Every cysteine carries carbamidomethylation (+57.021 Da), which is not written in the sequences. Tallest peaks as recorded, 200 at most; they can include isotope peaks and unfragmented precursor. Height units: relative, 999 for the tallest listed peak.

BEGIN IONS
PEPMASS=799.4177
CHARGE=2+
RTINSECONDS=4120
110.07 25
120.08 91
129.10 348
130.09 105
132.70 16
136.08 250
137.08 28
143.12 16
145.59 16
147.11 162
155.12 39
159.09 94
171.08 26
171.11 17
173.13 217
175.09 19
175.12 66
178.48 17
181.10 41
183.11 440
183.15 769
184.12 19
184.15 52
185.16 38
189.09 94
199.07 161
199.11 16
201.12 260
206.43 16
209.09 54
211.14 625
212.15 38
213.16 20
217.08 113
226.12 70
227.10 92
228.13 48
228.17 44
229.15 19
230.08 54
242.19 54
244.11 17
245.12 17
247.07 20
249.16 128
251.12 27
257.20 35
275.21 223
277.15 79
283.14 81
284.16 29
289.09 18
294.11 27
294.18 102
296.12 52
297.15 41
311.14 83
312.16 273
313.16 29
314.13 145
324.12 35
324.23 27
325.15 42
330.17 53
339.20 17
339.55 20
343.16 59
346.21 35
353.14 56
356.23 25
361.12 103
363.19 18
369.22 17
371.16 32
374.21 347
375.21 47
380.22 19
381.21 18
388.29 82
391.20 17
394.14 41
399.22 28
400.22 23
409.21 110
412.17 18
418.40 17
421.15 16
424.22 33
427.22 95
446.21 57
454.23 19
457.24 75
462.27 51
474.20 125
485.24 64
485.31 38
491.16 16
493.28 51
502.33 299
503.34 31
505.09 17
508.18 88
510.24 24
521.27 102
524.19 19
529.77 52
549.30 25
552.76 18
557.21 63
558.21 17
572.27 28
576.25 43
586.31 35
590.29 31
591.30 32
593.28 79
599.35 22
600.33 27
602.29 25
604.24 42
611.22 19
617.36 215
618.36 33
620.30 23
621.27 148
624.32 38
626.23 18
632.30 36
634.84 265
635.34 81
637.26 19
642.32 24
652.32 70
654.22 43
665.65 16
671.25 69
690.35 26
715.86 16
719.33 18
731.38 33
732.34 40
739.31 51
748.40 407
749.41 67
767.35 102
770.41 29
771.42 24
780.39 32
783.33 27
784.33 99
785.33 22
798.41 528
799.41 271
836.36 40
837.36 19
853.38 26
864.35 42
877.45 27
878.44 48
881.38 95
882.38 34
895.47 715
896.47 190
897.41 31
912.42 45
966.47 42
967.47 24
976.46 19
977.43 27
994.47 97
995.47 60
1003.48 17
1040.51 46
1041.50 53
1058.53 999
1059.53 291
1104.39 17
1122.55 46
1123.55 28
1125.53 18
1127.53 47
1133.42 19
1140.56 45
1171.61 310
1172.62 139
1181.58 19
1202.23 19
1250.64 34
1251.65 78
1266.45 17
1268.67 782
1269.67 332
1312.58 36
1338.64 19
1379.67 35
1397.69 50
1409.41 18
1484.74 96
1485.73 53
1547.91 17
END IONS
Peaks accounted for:
ion	m/z
immonium F	120.08
y1-H2O	129.10
y1-NH3	130.09
immonium Y	136.08
immonium Y isotope	137.08
y1	147.11
a2	173.13
b2-H2O	183.11
int PL-CO	183.15
b2-H2O isotope	184.12
int PL-CO isotope	184.15
int SE-CO	189.09
int SE-H2O	199.07
int EP-CO	199.11
b2	201.12
int EP-H2O	209.09
int PL	211.14
int PL isotope	212.15
int SE	217.08
int EP	227.10
int NL	228.13
int DN	230.08
int LK	242.19
int MD	247.07
int LY-CO	249.16
y2-H2O	257.20
y2	275.21
int LY	277.15
int YF-CO	283.14
int SEP-H2O	296.12
int YF	311.14
b3-H2O	312.16
b3-H2O isotope	313.16
int SEP	314.13
b3	330.17
int DNL	343.16
int NLK	356.23
int MDN	361.12
int PLY	374.21
int PLY isotope	375.21
y3	388.29
int FMD	394.14
a4	399.22
b4-H2O	409.21
int LYF	424.22
b4	427.22
int MDNL	474.20
y4-NH3	485.31
y4	502.33
y4 isotope	503.34
int FMDN	508.18
int PLYF	521.27
y8++	529.77
int YFMD	557.21
int YFMD isotope	558.21
y9++	586.31
y5-H2O	599.35
y5-NH3	600.33
y5	617.36
y5 isotope	618.36
y10++	634.84
y10++ isotope	635.34
int PLYFM	652.32
y11-H2O++	690.35
y6-NH3	731.38
y6	748.40
y6 isotope	749.41
prec++	799.41
y7-H2O	877.45
y7-NH3	878.44
y7	895.47
y7 isotope	896.47
y8-H2O	1040.51
y8-NH3	1041.50
y8	1058.53
y8 isotope	1059.53
y9	1171.61
y9 isotope	1172.62
y10-NH3	1251.65
y10	1268.67
y10 isotope	1269.67
y12	1484.74
Shortlist: {"ISEPLYFMDNLKK": 0.99}
Calculated monoisotopic mass: 1596.8222 Da
Taxon: Homo sapiens

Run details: Sample organism: Homo sapiens. Recorded for this sample: clinical group: histologically normal; time: adult; material: testis; extract: basic reversed-phase peptide fractionation; method: basic reversed-phase fractionation, LTQ Orbitrap Elite; fraction: 22. Protein cleavage by trypsin. Fragmented by HCD.